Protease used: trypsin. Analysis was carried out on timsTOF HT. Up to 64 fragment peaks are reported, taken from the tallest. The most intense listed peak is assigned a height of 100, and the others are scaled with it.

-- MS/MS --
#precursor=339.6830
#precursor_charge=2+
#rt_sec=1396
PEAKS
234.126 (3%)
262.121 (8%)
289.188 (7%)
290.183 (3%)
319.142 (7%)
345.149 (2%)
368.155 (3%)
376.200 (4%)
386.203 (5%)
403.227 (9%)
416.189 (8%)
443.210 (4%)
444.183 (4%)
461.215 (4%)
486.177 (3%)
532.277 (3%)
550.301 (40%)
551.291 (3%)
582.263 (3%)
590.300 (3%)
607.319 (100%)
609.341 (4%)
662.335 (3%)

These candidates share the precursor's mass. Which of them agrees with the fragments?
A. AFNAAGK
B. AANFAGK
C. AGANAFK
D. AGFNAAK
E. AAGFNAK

Answer: D
Matches among the b and y ions: 1 for A, 1 for B, 2 for C, 5 for D and 2 for E.

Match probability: 99%
Fragment annotation:
  234.126 FN-28 internal
  262.121 FN internal
  289.188 y3
  319.142 GFN internal
  386.203 y4-17
  403.227 y4
  443.210 b5-18
  444.183 b5-17
  461.215 b5
  550.301 y5
  590.300 y6-17
  607.319 y6